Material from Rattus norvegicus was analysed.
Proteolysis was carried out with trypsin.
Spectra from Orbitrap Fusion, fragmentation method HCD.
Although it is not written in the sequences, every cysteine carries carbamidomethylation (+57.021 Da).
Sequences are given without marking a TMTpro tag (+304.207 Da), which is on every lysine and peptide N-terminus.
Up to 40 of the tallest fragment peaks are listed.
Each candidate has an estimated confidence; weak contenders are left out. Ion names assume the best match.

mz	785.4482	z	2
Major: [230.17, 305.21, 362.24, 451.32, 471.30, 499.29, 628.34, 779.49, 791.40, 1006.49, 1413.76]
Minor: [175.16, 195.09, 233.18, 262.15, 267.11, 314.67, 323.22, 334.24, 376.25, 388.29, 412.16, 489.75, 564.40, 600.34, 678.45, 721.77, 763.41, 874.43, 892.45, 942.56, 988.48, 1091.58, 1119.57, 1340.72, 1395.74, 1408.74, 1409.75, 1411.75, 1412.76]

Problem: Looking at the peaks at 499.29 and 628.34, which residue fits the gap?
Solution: Delta = 129.05; match: glutamate (E) (residue mass 129.04).

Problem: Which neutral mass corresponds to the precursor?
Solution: In daltons, 1568.882, from (m/z − 1.00728) × 2.

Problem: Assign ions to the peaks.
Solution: 451.32 y1 +K | 564.40 y2 +I | 678.45 y3 +N | 779.49 y4 +T | 942.56 y5 +Y | 362.24 b1 +G | 499.29 b2 +H | 628.34 b3 +E | 791.40 b4 +Y | 892.45 b5 +T | 1006.49 b6 +N | 1119.57 b7 +I | 874.43 b5-H2O | 988.48 b6-H2O | 334.24 a1 | 471.30 a2 | 600.34 a3 | 763.41 a4 | 1091.58 a7 | 267.11 int HE | 305.21 tag ion

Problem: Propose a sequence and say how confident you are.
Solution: GHEYTNIK (prob. 99%)

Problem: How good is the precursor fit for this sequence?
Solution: By calculation the m/z is 785.4477, which means an error of +0.7 ppm.

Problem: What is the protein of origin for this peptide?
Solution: Tyrosine-protein phosphatase non-receptor type 11 (Ptpn11, P41499), residues 539 to 546.

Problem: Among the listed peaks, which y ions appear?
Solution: y1, y2, y3, y4 and y5.